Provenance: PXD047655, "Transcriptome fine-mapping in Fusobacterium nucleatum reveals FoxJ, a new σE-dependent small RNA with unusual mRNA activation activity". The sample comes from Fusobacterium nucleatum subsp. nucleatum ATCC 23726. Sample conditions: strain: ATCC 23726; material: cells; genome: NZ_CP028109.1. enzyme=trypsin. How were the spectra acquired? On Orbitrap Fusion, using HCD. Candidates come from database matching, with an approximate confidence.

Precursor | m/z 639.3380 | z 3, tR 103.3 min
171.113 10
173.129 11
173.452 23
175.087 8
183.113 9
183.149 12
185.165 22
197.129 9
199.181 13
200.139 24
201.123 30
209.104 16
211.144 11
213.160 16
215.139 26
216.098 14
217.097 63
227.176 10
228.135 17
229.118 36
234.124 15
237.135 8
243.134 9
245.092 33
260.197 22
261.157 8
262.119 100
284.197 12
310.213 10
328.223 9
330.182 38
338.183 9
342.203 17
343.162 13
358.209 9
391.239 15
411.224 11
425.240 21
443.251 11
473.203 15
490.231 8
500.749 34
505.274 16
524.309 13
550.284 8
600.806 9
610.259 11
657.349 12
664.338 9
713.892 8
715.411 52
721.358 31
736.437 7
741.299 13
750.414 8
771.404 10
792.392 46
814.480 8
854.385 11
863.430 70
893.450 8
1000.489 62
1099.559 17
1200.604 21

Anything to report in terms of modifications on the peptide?
No modification to report.

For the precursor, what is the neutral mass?
From (m/z − 1.00728) × 3 we get 1914.992 Da.

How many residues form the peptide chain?
Residues: 18.

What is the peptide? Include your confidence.
FNIDILTVHAAGGSEMLK
Certainty: near certain

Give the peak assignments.
internal TV-CO = 173.129, internal TV-H2O = 183.113, internal LT-H2O = 197.129, internal IL-CO = 199.181, internal NI-CO = 200.139, internal TV = 201.123, internal HA = 209.104, internal LT = 215.139, internal IL = 227.176, internal NI = 228.135, internal ID = 229.118, a2 = 234.124, internal VH = 237.135, b2-NH3 = 245.092, y2 = 260.197, b2 = 262.119, internal ILT-H2O = 310.213, internal ILT = 328.223, internal TVH = 338.183, internal IDI = 342.203, internal NID = 343.162, y3 = 391.239, internal DILT = 443.251, b4-NH3 = 473.203, b4 = 490.231, y10(2+) = 500.749, y11(2+) = 550.284, y12(2+) = 600.806, y13(2+) = 657.349, y6 = 664.338, y14(2+) = 713.892, y7 = 721.358, y15(2+) = 771.404, y8 = 792.392, y9 = 863.430, y10 = 1000.489, y11 = 1099.559, y12 = 1200.604

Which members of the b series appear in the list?
b2 and b4.

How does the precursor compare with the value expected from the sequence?
A theoretical m/z of 639.3364 puts the error at +2.5 ppm.

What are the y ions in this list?
y2, y3, y6, y7, y8, y9, y10, y11, y12, y13, y14 and y15.